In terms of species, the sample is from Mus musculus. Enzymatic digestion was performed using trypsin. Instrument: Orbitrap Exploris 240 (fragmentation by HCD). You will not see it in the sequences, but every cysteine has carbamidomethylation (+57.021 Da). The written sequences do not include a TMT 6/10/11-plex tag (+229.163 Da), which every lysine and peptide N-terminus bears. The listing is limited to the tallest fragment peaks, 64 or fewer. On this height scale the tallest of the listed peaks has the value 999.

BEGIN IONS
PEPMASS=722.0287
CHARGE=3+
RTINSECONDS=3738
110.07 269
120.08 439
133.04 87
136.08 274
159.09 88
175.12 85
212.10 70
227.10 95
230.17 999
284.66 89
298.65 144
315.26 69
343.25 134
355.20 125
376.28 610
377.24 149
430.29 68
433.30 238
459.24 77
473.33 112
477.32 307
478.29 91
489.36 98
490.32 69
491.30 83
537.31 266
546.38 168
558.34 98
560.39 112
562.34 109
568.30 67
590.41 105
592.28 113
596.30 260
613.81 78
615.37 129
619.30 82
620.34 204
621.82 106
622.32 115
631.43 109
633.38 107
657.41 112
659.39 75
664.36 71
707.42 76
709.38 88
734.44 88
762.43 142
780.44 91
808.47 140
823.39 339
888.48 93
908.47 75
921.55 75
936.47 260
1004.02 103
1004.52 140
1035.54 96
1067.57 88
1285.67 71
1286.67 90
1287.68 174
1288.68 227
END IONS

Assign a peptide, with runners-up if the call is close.
EMEFGIVYSCVEDK (very high, 99%)

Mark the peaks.
  120.08 F immonium
  133.04 C(cam) immonium
  136.08 Y immonium
  230.17 cleaved tag
  376.28 y1+
  491.30 y2+
  619.30 b3+
  620.34 y3+
  823.39 b5+
  908.47 a6+
  936.47 b6+
  1035.54 b7+

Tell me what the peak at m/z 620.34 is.
m/z 620.34 corresponds to y3+, i.e. the last 3 residues (EDK), charge 1+.